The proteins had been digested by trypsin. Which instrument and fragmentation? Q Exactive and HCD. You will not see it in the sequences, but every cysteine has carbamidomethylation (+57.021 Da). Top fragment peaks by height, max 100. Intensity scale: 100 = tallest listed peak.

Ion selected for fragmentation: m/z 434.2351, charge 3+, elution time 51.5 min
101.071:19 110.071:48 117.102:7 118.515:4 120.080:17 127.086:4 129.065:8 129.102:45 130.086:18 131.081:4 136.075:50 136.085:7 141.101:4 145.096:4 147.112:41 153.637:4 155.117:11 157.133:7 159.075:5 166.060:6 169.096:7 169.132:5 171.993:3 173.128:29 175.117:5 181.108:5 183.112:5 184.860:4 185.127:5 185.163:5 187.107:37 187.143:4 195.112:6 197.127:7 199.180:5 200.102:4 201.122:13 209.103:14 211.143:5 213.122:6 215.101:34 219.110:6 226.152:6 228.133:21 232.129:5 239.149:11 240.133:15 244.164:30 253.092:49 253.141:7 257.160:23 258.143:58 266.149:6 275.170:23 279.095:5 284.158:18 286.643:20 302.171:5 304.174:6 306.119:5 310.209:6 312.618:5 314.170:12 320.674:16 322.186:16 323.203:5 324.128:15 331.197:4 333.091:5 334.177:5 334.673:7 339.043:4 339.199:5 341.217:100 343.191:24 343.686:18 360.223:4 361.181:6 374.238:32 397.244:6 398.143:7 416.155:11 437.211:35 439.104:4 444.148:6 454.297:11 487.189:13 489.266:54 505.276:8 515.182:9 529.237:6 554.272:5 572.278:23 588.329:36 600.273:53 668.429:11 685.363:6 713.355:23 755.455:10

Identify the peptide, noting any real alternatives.
LAHDYIVDVQK [almost certain]

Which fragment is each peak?
- y1 +K, 147.112
- y2 +Q, 275.170
- y3 +V, 374.238
- y4 +D, 489.266
- y5 +V, 588.329
- b2 +LA, 185.127
- b3 +H, 322.186
- b4 +D, 437.211
- b4^2, 219.110
- b5 +Y, 600.273
- b6 +I, 713.355
- y1-18, 129.102
- y1-17, 130.086
- y2-18, 257.160
- y2-17, 258.143
- b3-18, 304.174
- a2, 157.133
- a5, 572.278
- a6, 685.363
- internal VDV, 314.170
- internal AHD, 324.128
- internal HDY, 416.155
- internal AHDY, 487.189
- internal HDYI, 529.237
- Imm-Q, 101.071
- Imm-H, 110.071
- Imm-Y, 136.075